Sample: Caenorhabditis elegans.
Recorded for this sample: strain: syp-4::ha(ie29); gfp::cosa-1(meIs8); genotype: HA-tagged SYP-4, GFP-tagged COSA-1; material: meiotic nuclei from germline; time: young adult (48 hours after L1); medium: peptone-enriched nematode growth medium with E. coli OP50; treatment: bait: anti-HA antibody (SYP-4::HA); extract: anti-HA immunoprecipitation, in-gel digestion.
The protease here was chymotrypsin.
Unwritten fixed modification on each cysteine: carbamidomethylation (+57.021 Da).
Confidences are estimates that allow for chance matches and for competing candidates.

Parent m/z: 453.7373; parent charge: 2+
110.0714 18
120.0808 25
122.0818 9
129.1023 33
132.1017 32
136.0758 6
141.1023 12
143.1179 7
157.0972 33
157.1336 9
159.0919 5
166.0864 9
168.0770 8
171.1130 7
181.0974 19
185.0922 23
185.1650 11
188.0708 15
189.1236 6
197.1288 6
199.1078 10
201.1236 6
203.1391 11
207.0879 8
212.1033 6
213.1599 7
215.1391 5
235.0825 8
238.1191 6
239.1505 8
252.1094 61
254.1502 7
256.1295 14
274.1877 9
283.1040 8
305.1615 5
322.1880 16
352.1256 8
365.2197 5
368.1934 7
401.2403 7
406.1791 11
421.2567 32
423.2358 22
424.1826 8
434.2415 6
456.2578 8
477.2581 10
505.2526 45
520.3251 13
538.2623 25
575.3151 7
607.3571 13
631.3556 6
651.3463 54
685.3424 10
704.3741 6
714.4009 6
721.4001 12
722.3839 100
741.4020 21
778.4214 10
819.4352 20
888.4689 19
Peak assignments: 120.0808: immonium F, 157.0972: a(2), 166.0864: y(1), 185.0922: b(2), 238.1191: b(3)-H2O, 256.1295: b(3), 423.2358: y(3), 456.2578: ALDR internal, 538.2623: y(4), 651.3463: y(5), 704.3741: y(6)-H2O, 722.3839: y(6), 819.4352: y(7)
Sequence: SPALDRTF
Probability: 99%
Calculated monoisotopic mass: 905.4607 Da | Precursor mass error: -0.7 ppm | Share of listed intensity explained: 35% | Bonds covered: 6 of 7 | Observed mass: 905.460 Da